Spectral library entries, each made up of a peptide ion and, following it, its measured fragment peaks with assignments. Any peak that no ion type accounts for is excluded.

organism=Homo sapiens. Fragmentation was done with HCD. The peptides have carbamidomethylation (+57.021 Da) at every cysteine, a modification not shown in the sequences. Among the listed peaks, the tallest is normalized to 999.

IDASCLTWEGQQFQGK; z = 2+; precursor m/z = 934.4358
129.102 / 339 "y1-H2O"
147.113 / 168 "y1"
186.088 / 77 "GQ internal"
201.124 / 147 "a2"
204.134 / 477 "y2"
229.118 / 462 "b2"
248.069 / 70 "SC internal"
300.155 / 243 "b3"
314.182 / 132 "y3-H2O"
315.165 / 69 "y3-NH3"
332.193 / 268 "y3"
369.176 / 130 "b4-H2O"
387.184 / 79 "b4"
479.262 / 862 "y4"
547.221 / 220 "b5"
607.321 / 315 "y5"
792.401 / 876 "y7"
903.427 / 154 "y8-H2O"
921.442 / 710 "y8"
1107.520 / 913 "y9"
1208.568 / 999 "y10"
1321.666 / 365 "y11"
1481.684 / 75 "y12"
Confidence: 0.99

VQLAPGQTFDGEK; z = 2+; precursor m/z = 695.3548
101.071 / 52 "immonium Q"
102.055 / 60 "immonium E"
120.080 / 55 "immonium F"
129.102 / 90 "y1-H2O"
130.086 / 45 "y1-NH3"
147.113 / 96 "y1"
157.133 / 51 "LA-CO internal"
185.128 / 55 "LA internal"
187.071 / 20 "GE internal"
200.139 / 26 "a2"
211.107 / 184 "b2-NH3"
226.119 / 23 "APG internal"
228.134 / 950 "b2"
242.150 / 71 "QL internal"
283.140 / 74 "PGQ internal"
313.187 / 103 "QLA internal"
333.174 / 68 "y3"
341.218 / 472 "b3"
412.256 / 78 "b4"
489.730 / 143 "y9(2+)"
595.270 / 60 "y5"
646.280 / 170 "PGQTFD internal"
686.838 / 63 "precursor-NH3(2+)"
881.393 / 77 "y8"
978.452 / 999 "y9"
1049.489 / 239 "y10"
1162.573 / 204 "y11"
Confidence: 0.99

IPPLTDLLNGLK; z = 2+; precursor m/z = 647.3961
129.102 / 80 "y1-H2O"
147.113 / 22 "y1"
183.149 / 245 "a2"
211.144 / 185 "b2"
242.186 / 14 "y2-H2O"
308.196 / 26 "b3"
317.219 / 18 "y3"
431.263 / 22 "y4"
533.315 / 28 "y10-H2O(2+)"
542.321 / 99 "y10(2+)"
544.347 / 22 "y5"
581.842 / 29 "y11-H2O(2+)"
590.849 / 999 "y11(2+)"
653.388 / 16 "PLTDLL internal"
657.428 / 22 "y6"
772.460 / 20 "y7"
873.507 / 95 "y8"
986.584 / 41 "y9"
1083.640 / 531 "y10"
Confidence: 0.99